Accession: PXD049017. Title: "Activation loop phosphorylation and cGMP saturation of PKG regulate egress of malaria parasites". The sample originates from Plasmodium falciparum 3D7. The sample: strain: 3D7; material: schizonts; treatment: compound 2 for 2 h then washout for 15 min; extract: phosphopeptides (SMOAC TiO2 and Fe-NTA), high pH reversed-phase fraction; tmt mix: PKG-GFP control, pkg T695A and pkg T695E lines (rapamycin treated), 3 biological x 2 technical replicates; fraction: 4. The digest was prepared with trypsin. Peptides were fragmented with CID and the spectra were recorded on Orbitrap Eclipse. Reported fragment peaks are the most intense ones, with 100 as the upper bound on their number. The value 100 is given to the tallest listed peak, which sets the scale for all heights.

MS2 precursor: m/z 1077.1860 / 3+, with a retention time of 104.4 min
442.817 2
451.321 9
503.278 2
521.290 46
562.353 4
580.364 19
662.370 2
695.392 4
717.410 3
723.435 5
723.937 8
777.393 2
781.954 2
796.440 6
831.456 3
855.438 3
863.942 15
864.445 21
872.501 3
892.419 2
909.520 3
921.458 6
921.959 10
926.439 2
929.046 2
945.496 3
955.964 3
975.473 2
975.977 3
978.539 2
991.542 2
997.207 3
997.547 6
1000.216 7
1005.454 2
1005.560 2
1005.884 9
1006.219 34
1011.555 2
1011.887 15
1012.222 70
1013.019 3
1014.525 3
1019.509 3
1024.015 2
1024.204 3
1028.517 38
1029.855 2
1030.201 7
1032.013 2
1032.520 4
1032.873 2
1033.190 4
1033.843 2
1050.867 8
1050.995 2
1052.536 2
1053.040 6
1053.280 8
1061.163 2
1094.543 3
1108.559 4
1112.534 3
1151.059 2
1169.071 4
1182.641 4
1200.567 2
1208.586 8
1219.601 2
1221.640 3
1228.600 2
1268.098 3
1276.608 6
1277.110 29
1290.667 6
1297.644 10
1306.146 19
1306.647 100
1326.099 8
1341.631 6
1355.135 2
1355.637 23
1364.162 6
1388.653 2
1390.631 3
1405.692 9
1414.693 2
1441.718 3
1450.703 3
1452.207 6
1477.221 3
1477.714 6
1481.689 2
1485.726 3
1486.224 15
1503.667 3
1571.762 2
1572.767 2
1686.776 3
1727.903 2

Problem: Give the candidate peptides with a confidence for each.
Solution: [+304.2071]-TDPVNNYLS[+79.9663]DREC[+57.0215]VIC[+57.0215]LTDEK[+304.2071] (confidence 0.99)

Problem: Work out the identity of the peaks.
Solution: y1 = 451.321; b2-H2O = 503.278; b2 = 521.290; y2-H2O = 562.353; y2 = 580.364; y3 = 695.392; b4 = 717.410; y4 = 796.440; b5 = 831.456; y11-NH3++ = 855.438; y11++ = 863.942; y11++ iso1 = 864.445; y5 = 909.520; y12++ = 921.458; y12++ iso1 = 921.959; b6 = 945.496; y13-H3PO4++ = 955.964; b14-H3PO4++ = 975.473; b14-H3PO4++ iso1 = 975.977; b15-H3PO4++ = 1032.013; b15-H3PO4++ iso1 = 1032.520; y6-NH3 = 1052.536; b7 = 1108.559; y16-H3PO4++ = 1151.059; y7 = 1182.641; b8 = 1221.640; b18++ = 1268.098; b19-H3PO4++ = 1276.608; b9-H3PO4 = 1290.667; y19-H3PO4++ = 1306.146; y19++ = 1355.135; b9 = 1388.653; b10-H3PO4 = 1405.692; b10 = 1503.667

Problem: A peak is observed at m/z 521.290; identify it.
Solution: The peak at m/z 521.290 comes from b2, that is, the first 2 residues (TD), charge 1+.

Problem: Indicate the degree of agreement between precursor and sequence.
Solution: Using the theoretical m/z of 1077.1849, one obtains an error of +1.0 ppm.

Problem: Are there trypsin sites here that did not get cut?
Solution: 1; cleavage was missed after R11.

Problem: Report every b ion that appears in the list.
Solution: b2, b4, b5, b6, b7, b8, b9, b10 and b18.